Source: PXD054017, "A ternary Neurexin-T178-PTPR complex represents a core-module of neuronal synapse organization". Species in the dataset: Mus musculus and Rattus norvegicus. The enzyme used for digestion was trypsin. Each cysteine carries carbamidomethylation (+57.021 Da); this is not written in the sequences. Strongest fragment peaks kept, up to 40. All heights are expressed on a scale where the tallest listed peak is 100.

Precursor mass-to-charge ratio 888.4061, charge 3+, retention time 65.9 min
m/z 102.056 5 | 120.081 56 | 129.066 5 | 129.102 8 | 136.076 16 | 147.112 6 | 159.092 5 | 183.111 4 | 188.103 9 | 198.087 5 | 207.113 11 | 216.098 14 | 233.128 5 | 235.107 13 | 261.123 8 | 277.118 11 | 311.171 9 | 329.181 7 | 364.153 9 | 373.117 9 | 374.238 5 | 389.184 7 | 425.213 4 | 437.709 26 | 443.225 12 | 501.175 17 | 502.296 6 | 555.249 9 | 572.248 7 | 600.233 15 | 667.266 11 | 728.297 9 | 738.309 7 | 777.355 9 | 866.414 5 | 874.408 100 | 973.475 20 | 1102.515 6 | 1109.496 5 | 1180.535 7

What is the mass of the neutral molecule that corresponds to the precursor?
Taking the proton mass 1.00728 off the m/z and then multiplying by 3 gives 2662.196 Da.

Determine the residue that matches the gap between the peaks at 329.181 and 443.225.
The gap comes to 114.044. The residue that fits is asparagine (N), residue mass 114.043.

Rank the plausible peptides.
NTLNPYYNEAFSFEVPCDQVQK, 0.99

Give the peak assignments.
102.056 is imm E | 120.081 is imm F | 129.102 is y1-18 | 136.076 is imm Y | 147.112 is y1 | 188.103 is a2 | 198.087 is b2-18 | 207.113 is FS-28 internal | 216.098 is b2 | 233.128 is PY-28 internal | 235.107 is FS internal | 261.123 is PY internal | 277.118 is FE internal | 311.171 is b3-18 | 329.181 is b3 | 364.153 is SFE internal | 373.117 is PCD internal | 374.238 is y3 | 389.184 is y6^2+ | 425.213 is b4-18 | 437.709 is y7^2+ | 443.225 is b4 | 501.175 is PCDQ internal | 502.296 is y4 | 738.309 is PYYNEA internal | 777.355 is y6 | 866.414 is b7 | 874.408 is y7 | 973.475 is y8 | 1102.515 is y9 | 1109.496 is b9 | 1180.535 is b10

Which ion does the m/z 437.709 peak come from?
m/z 437.709 corresponds to y7^2+, i.e. the last 7 residues (PCDQVQK), charge 2+.

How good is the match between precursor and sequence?
From the calculated m/z, 888.4076, an error of -1.7 ppm follows.